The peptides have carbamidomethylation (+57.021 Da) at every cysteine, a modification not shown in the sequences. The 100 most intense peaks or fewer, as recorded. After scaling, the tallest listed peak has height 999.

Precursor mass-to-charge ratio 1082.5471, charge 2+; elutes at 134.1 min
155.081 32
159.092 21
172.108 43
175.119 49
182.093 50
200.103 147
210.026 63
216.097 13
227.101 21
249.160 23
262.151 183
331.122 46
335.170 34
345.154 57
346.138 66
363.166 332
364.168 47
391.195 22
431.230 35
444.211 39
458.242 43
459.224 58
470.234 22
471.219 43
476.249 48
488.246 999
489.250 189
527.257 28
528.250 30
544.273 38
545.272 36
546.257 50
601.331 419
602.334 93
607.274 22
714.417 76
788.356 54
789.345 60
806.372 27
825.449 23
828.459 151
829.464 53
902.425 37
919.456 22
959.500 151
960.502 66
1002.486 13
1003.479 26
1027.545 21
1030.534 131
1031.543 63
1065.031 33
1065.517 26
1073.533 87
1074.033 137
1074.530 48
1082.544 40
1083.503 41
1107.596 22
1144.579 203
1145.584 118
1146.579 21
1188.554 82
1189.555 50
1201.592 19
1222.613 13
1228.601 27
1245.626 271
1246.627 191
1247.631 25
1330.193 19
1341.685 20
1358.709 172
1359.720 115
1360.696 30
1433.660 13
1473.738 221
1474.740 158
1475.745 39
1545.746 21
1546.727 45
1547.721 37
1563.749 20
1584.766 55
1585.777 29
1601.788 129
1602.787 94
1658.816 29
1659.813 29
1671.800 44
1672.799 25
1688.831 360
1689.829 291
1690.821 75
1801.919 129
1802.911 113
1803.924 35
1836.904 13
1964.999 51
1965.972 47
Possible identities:
  QAYLSQDLTNAMNILPESR | 90%
Intensity explained: 92%
Bonds covered: 17 of 18
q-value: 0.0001
Precursor neutral mass: 2163.080 Da
What each peak is:
  172.11 a2
  175.12 y1
  182.09 b2-H2O
  200.10 b2
  216.10 internal SQ
  227.10 internal PE
  262.15 y2
  331.12 internal SQD
  335.17 a3
  345.15 b3-H2O
  346.14 b3-NH3
  363.17 b3
  364.17 b3 13C
  391.20 y3
  444.21 internal LSQD
  458.24 b4-H2O
  459.22 b4-NH3
  470.23 y4-H2O
  471.22 y4-NH3
  476.25 b4
  488.25 y4
  489.25 y4 13C
  546.26 b5-NH3
  601.33 y5
  602.33 y5 13C
  714.42 y6
  788.36 b7-H2O
  789.35 b7-NH3
  806.37 b7
  828.46 y7
  829.46 y7 13C
  902.43 b8-NH3
  919.46 b8
  959.50 y8
  960.50 y8 13C
  1002.49 b9-H2O
  1003.48 b9-NH3
  1030.53 y9
  1031.54 y9 13C
  1073.53 precursor-H2O++
  1074.03 precursor-NH3++
  1074.53 precursor-NH3++ 13C
  1082.54 precursor++
  1144.58 y10
  1145.58 y10 13C
  1146.58 y10 13C2
  1188.55 b11-NH3
  1189.56 b11-NH3 13C
  1228.60 y11-NH3
  1245.63 y11
  1246.63 y11 13C
  1247.63 y11 13C2
  1341.69 y12-NH3
  1358.71 y12
  1359.72 y12 13C
  1473.74 y13
  1474.74 y13 13C
  1475.75 y13 13C2
  1545.75 b14-H2O
  1546.73 b14-NH3
  1547.72 b14-NH3 13C
  1563.75 b14
  1584.77 y14-NH3
  1585.78 y14-NH3 13C
  1601.79 y14
  1602.79 y14 13C
  1658.82 b15-H2O
  1659.81 b15-H2O 13C
  1671.80 y15-NH3
  1672.80 y15-NH3 13C
  1688.83 y15
  1689.83 y15 13C
  1690.82 y15 13C2
  1801.92 y16
  1802.91 y16 13C
  1803.92 y16 13C2

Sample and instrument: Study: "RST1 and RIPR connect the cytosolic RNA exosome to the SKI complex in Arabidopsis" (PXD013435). Species sampled: Arabidopsis thaliana. The sample: strain: Col-0; material: flower buds. enzyme=trypsin. The instrument was Q Exactive.